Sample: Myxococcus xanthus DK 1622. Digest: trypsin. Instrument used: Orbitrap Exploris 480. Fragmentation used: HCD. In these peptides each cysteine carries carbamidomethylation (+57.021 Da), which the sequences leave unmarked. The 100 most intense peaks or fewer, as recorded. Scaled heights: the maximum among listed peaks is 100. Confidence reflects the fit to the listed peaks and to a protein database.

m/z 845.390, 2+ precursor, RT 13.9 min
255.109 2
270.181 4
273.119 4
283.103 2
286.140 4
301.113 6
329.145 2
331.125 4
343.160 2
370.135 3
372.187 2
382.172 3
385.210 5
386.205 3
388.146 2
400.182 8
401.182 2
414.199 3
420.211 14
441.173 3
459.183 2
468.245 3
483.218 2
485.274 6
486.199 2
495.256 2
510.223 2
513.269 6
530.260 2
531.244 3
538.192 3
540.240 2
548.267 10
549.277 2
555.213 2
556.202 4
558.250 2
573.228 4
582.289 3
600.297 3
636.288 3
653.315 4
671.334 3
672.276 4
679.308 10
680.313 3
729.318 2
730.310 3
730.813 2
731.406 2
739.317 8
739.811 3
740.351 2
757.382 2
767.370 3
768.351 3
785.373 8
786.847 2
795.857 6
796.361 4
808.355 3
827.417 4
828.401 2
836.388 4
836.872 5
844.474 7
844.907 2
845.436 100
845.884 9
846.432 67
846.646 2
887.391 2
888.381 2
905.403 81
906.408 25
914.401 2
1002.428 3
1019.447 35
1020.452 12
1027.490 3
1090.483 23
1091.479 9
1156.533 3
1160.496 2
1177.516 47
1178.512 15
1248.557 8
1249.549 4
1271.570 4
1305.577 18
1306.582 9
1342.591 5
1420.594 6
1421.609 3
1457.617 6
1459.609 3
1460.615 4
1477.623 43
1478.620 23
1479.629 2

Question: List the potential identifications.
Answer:
  VIGDGASANPEMQGESK (very strong, 99%)

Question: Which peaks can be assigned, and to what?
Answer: 420.211 [y4], 548.267 [y5], 679.308 [y6], 808.355 [y7], 905.403 [y8], 1019.447 [y9], 510.223 [y9²⁺], 1090.483 [y10], 1177.516 [y11], 1248.557 [y12], 1305.577 [y13], 1420.594 [y14], 1477.623 [y15], 739.317 [y15²⁺], 795.857 [y16²⁺], 270.181 [b3], 385.210 [b4], 513.269 [b6], 600.297 [b7], 671.334 [b8], 785.373 [b9], 530.260 [y5-H2O], 531.244 [y5-NH3], 887.391 [y8-H2O], 888.381 [y8-NH3], 1002.428 [y9-NH3], 1160.496 [y11-NH3], 1459.609 [y15-H2O], 1460.615 [y15-NH3], 730.310 [y15-H2O²⁺], 786.847 [y16-H2O²⁺], 495.256 [b6-H2O], 582.289 [b7-H2O], 653.315 [b8-H2O], 767.370 [b9-H2O], 768.351 [b9-NH3], 485.274 [a6], 757.382 [a9], 836.388 [precursor-H2O²⁺], 836.872 [precursor-NH3²⁺], 255.109 [internal-SAN-H2O], 273.119 [internal-SAN], 286.140 [internal-IGD], 301.113 [internal-GDGA], 331.125 [internal-DGAS], 343.160 [internal-IGDG], 486.199 [internal-PEMQ], 680.313 [y6 iso1], 730.813 [y15-H2O²⁺ iso1], 796.361 [y16²⁺ iso1], 906.408 [y8 iso1], 1020.452 [y9 iso1], 1091.479 [y10 iso1], 1178.512 [y11 iso1], 1306.582 [y13 iso1], 1421.609 [y14 iso1], 1478.620 [y15 iso1], 1479.629 [y15 iso2]

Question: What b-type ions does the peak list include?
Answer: b3, b4, b6, b7, b8 and b9.

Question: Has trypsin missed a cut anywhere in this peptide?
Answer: There are none.

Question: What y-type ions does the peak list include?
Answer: y4, y5, y6, y7, y8, y9, y10, y11, y12, y13, y14, y15 and y16.